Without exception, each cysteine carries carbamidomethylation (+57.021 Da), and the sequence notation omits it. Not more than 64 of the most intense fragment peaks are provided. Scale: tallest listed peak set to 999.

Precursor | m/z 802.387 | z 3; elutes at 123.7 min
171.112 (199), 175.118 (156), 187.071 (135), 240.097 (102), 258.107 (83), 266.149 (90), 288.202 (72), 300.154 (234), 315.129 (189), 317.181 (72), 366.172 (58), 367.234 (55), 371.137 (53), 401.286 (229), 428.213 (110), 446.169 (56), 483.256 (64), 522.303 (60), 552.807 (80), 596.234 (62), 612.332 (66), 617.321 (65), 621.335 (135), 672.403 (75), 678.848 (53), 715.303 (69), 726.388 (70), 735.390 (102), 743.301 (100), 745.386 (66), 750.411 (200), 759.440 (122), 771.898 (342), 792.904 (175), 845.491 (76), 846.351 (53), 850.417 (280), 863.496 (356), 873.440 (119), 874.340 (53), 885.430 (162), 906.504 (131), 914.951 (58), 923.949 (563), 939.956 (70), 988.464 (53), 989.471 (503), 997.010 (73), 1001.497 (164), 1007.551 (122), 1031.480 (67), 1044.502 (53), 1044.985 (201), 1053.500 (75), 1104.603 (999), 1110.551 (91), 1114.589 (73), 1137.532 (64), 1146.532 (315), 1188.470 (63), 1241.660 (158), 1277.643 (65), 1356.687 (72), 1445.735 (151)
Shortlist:
#1 IGEQMFDDLDHPTFSGVDLLR: uncertain, 50%
#2 LGEQMFDDLDHPTFSGVDLLR: uncertain, 50%
These differ only by I and L, which have the same mass.
Assigned peaks (best match):
- y(1)+, 175.12
- y(2)+, 288.20
- y(3)+, 401.29
- y(6)+, 672.40
- y(7)+, 759.44
- y(8)+, 906.50
- y(9)+, 1007.55
- y(10)+, 1104.60
- y(10)++, 552.81
- y(11)+, 1241.66
- y(11)++, 621.34
- y(12)+, 1356.69
- y(12)++, 678.85
- y(13)++, 735.39
- y(14)++, 792.90
- y(15)++, 850.42
- y(16)++, 923.95
- y(17)++, 989.47
- y(18)++, 1053.50
- y(20)++, 1146.53
- b(2)+, 171.11
- b(3)+, 300.15
- b(4)+, 428.21
- y(11)-H2O++, 612.33
- y(13)-H2O++, 726.39
- y(16)-H2O++, 914.95
- y(18)-H2O++, 1044.50
- y(18)-NH3++, 1044.99
- y(20)-H2O++, 1137.53
- GE internal, 187.07
- EQ-H2O internal, 240.10
- EQ internal, 258.11
- GEQ internal, 315.13
- GEQM internal, 446.17

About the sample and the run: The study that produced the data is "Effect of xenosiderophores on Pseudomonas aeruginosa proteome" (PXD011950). Sampled organism(s): Pseudomonas aeruginosa PAO1. Sample conditions: strain: PAO1; material: cell lysate; medium: iron-starvation medium. Proteins were subjected to digestion with trypsin. Data were collected on Q Exactive.